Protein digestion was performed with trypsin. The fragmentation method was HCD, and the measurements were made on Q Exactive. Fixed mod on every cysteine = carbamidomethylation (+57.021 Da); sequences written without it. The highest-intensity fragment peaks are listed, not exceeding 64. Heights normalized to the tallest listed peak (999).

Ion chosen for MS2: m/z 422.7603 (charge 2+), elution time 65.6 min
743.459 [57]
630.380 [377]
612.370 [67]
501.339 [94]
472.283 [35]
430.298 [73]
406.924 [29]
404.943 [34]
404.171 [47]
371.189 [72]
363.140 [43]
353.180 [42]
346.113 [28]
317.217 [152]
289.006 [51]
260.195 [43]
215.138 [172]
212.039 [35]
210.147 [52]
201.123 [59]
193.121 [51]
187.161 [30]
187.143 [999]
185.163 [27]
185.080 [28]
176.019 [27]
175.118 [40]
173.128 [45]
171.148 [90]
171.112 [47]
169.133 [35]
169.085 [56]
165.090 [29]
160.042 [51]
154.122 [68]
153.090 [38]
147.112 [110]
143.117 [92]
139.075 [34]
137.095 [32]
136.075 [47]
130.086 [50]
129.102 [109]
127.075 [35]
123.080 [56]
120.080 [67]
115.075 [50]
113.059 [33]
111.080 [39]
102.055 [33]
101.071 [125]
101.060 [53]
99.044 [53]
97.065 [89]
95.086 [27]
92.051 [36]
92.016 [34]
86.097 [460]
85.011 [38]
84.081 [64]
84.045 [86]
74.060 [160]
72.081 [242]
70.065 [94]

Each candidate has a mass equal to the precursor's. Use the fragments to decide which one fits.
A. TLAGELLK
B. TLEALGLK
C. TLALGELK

B, namely TLEALGLK.

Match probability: 95%
Fragment matches: 147.112: y1; 260.195: y2; 317.217: y3; 430.298: y4; 501.339: y5; 630.380: y6; 743.459: y7; 215.138: b2; 129.102: y1-18; 130.086: y1-17; 612.370: y6-18; 74.060: a1; 187.143: a2; 143.117: LG-28 internal; 171.112: LG internal; 371.189: EALG internal; 84.045: immonium E-18; 84.081: immonium K-17; 86.097: immonium L/I; 102.055: immonium E